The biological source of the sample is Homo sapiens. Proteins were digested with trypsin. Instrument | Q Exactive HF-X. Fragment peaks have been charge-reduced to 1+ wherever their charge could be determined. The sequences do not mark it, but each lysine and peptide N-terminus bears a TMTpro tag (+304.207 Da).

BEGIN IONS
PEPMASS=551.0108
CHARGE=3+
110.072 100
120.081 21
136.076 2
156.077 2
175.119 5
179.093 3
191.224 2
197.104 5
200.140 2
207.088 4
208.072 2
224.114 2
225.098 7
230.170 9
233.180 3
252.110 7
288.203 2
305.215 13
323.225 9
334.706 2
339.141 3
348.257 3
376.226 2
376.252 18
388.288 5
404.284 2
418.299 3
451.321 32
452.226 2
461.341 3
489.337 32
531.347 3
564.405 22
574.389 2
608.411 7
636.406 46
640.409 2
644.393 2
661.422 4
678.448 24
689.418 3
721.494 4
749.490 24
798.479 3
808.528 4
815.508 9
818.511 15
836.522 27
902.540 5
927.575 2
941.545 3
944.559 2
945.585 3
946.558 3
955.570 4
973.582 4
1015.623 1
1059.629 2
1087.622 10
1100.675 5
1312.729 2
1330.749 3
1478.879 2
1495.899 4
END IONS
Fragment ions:
  451.32 y1
  564.41 y2
  678.45 y3
  815.51 y4
  902.54 y5
  1015.62 y6
  376.25 b1
  489.34 b2
  636.41 b3
  749.49 b4
  836.52 b5
  973.58 b6
  1087.62 b7
  661.42 y3-NH3
  798.48 y4-NH3
  818.51 b5-H2O
  955.57 b6-H2O
  348.26 a1
  461.34 a2
  608.41 a3
  721.49 a4
  808.53 a5
  945.59 a6
  1059.63 a7
  197.10 internal SH-CO
  207.09 internal SH-H2O
  224.11 internal HN-CO
  225.10 internal SH
  252.11 internal HN
  339.14 internal SHN
  452.23 internal LSHN
  110.07 immonium H
  120.08 immonium F
  305.22 whole tag
Putative peptide: ALFLSHNLK
Certainty: high
Formula: C65[13C]14H129N15[15N]4O18; Precursor mass error: -0.5 ppm; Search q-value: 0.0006; Protein: Kallistatin (SERPINA4, P29622); Residues: 142-150; Observed mass: 1650.011 Da; Peptide ends: one end was not made by the enzyme